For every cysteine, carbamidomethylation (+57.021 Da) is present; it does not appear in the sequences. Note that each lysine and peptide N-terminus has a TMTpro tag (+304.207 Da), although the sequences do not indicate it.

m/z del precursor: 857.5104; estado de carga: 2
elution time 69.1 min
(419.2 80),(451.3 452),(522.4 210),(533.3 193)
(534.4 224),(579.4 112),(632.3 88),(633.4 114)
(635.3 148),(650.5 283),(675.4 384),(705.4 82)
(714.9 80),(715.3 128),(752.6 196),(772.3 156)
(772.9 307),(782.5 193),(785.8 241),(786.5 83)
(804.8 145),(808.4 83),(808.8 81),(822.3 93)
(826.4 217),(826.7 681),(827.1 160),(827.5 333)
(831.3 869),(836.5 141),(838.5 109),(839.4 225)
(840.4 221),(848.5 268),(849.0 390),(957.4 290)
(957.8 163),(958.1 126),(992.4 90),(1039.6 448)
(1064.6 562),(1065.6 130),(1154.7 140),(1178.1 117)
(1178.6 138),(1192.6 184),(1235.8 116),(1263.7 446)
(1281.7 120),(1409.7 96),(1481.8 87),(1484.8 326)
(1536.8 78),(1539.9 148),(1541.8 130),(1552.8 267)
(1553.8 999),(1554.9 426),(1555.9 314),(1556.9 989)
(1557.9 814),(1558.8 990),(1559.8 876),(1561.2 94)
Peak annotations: y1 +K 451.3 | y2 +A 522.4 | y3 +Q 650.5 | y6 +LFE 1039.6 | y7 +D 1154.7 | b3 +VRD 675.4 | b6 +LFE 1064.6 | b7 +Q 1192.6 | b8 +A 1263.7 | y3-NH3 633.4 | y3-H2O or b8++ 632.3 | prec-H2O++ 848.5 | b6 iso1 1065.6
Assignment: VRDLFEQAK, 0.95
Modifications: only the fixed ones
Share of listed intensity explained: 21%
Bond coverage: 5 of 8
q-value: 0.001
Taxon: Streptomyces formicae
Residues whose order the peaks leave open: V1-R2, L4-E6

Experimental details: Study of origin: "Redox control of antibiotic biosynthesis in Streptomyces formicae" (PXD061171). Sample organism: Streptomyces formicae. The sample: material: whole-cell biomass; medium: SFM agar; time: 5 days growth. Protein cleavage by trypsin. Fragmentation: CID; instrument: Orbitrap Eclipse. MS2 resolution: low (0.5 m/z tolerance).